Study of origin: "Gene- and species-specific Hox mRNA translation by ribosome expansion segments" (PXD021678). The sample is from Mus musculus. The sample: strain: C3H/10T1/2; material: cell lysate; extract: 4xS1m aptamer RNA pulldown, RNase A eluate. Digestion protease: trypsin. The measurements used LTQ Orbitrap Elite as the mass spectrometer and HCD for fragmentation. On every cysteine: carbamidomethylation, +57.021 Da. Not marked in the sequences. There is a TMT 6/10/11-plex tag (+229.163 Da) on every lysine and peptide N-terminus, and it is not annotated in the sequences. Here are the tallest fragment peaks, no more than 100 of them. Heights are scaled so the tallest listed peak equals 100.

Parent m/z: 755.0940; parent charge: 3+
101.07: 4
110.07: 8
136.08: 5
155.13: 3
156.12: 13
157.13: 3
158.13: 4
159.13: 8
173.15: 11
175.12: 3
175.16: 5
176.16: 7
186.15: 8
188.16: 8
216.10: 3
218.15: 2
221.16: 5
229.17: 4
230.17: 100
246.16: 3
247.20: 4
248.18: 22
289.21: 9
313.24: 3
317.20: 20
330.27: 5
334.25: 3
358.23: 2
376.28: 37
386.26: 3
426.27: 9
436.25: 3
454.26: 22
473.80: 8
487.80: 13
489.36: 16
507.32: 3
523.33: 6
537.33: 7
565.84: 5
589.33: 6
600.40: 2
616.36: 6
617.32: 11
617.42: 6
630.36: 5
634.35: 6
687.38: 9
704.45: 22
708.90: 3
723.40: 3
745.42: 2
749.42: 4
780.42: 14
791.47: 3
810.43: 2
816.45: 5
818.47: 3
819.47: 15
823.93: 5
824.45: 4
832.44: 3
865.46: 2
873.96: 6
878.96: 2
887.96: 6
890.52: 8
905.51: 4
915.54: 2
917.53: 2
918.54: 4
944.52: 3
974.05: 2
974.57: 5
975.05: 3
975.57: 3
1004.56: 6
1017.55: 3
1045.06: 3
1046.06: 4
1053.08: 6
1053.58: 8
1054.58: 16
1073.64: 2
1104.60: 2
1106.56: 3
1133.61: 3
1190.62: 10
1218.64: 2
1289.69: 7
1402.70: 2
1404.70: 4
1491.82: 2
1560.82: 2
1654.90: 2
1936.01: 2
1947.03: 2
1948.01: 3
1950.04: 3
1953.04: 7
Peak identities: 376.28 [y(1)]; 489.36 [y(2)]; 617.42 [y(3)]; 704.45 [y(4)]; 819.47 [y(5)]; 890.52 [y(6)]; 1004.56 [y(7)]; 1133.61 [y(8)]; 1190.62 [y(9)]; 1289.69 [y(10)]; 905.51 [y(12)^2]; 974.05 [y(13)^2]; 317.20 [b(1)]; 454.26 [b(2)]; 617.32 [b(3)]; 974.57 [b(4)]; 487.80 [b(4)^2]; 1073.64 [b(5)]; 537.33 [b(5)^2]; 565.84 [b(6)^2]; 630.36 [b(7)^2]; 687.38 [b(8)^2]; 780.42 [b(10)^2]; 823.93 [b(11)^2]; 887.96 [b(12)^2]; 600.40 [y(3)-17]; 436.25 [b(2)-18]; 878.96 [b(12)-18^2]; 289.21 [a(1)]; 426.27 [a(2)]; 589.33 [a(3)]; 749.42 [parent-17^3]; 216.10 [SQ internal]; 101.07 [immonium Q]; 110.07 [immonium H]; 136.08 [immonium Y]; 230.17 [cleaved tag]
Top hit: SHYKVGENADSQIK
Assignment confidence: 99%
Close rivals: none
PTMs: only the fixed ones
Chemical formula: C91[13C]12H166N23[15N]3O30
Precursor error: +1.1 ppm
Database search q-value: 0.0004
Precursor neutral mass: 2262.260 Da
Order taken from the database: none